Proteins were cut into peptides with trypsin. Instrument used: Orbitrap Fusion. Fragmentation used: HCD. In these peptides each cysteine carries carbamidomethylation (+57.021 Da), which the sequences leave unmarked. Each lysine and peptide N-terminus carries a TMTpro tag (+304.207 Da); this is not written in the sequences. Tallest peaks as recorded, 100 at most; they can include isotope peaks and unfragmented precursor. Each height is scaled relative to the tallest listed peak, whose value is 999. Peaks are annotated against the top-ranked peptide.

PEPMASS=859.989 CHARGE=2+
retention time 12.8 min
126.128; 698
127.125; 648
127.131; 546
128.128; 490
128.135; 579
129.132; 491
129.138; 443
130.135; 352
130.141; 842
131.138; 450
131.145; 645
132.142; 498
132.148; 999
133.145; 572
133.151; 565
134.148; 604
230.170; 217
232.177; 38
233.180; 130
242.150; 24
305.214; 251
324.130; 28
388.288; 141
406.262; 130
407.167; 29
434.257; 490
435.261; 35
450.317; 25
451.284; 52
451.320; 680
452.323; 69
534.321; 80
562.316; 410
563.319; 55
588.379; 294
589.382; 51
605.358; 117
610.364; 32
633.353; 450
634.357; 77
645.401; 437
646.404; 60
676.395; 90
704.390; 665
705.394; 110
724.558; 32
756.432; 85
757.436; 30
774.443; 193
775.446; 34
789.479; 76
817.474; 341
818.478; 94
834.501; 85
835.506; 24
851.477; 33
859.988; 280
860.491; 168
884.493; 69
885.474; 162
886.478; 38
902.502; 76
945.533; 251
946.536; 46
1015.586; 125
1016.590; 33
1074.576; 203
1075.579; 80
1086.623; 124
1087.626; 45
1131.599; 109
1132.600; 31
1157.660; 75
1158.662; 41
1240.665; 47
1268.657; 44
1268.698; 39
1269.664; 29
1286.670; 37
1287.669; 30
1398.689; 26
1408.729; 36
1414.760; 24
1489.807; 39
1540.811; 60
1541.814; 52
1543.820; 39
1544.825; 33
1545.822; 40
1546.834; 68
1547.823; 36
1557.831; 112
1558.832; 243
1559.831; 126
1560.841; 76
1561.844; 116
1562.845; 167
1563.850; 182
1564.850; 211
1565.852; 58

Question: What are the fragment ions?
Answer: 132.148 -> reporter ion, 130.141 -> reporter ion, 126.128 -> reporter ion, 451.320 -> y1, 704.390 -> b4, 127.125 -> reporter ion, 131.145 -> reporter ion, 134.148 -> reporter ion, 128.135 -> reporter ion, 133.145 -> reporter ion, 133.151 -> reporter ion, 127.131 -> reporter ion, 132.142 -> reporter ion, 129.132 -> reporter ion, 434.257 -> b1, 128.128 -> reporter ion, 131.138 -> reporter ion, 633.353 -> b3, 129.138 -> reporter ion, 645.401 -> y3, 562.316 -> b2, 130.135 -> reporter ion, 817.474 -> b5, 588.379 -> y2, 859.988 -> precursor²⁺, 945.533 -> b6, 305.214 -> cleaved tag, 1074.576 -> b7, 774.443 -> y4, 860.491 -> precursor²⁺ isotope, 885.474 -> y5-NH3, 406.262 -> a1, 1015.586 -> y6, 1086.623 -> y7, 605.358 -> a3, 705.394 -> b4 isotope, 1131.599 -> b8, 818.478 -> b5 isotope, 676.395 -> a4, 756.432 -> y4-H2O, 534.321 -> a2, 1075.579 -> b7 isotope, 634.357 -> b3 isotope, 902.502 -> y5, 789.479 -> a5, 1157.660 -> y8, 452.323 -> y1 isotope, 884.493 -> y5-H2O, 646.404 -> y3 isotope, 563.319 -> b2 isotope, 589.382 -> y2 isotope, 1240.665 -> a9, 946.536 -> b6 isotope, 1087.626 -> y7 isotope, 1268.657 -> b9, 1158.662 -> y8 isotope, 1268.698 -> y9-NH3, 886.478 -> y5-NH3 isotope, 435.261 -> b1 isotope, 775.446 -> y4 isotope, 851.477 -> precursor-NH3²⁺, 1016.590 -> y6 isotope, 1132.600 -> b8 isotope, 757.436 -> y4-H2O isotope, 1269.664 -> b9 isotope, 324.130 -> int. EGH, 242.150 -> int. LQ

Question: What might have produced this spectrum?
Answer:
* EQAALQEGHK (prob. 0.99)

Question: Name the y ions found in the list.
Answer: y1, y2, y3, y4, y5, y6, y7 and y8.